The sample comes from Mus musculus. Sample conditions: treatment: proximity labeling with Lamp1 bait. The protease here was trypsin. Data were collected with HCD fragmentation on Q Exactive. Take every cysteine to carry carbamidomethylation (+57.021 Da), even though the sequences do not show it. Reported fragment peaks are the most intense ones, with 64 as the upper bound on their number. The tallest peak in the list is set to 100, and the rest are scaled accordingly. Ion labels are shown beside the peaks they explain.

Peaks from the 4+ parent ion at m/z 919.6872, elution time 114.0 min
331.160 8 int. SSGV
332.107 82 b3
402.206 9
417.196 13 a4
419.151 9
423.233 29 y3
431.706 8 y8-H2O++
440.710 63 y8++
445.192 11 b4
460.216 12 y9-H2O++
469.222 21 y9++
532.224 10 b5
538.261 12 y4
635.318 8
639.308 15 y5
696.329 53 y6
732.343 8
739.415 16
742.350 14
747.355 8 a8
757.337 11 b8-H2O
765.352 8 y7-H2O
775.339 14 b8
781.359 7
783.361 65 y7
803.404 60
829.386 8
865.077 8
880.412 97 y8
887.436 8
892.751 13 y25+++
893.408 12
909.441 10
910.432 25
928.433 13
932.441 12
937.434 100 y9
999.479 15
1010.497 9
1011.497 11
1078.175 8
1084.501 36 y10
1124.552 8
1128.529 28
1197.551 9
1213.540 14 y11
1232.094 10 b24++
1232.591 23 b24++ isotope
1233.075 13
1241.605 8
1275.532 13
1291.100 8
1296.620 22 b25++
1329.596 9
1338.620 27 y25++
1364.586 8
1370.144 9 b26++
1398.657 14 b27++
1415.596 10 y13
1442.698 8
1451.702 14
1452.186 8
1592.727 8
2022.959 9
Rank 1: SEDLSSGVPKPPAASILHSHSYSDEFGPSGTDFTR (prob. 0.90)
Mods: none
Theoretical neutral mass: 3674.7125 Da
Backbone bonds with an ion: 15 of 34
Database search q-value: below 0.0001
Source protein: Ras/Rap GTPase-activating protein SynGAP (Syngap1, F6SEU4)
Location: 985-1019
Taxon: Mus musculus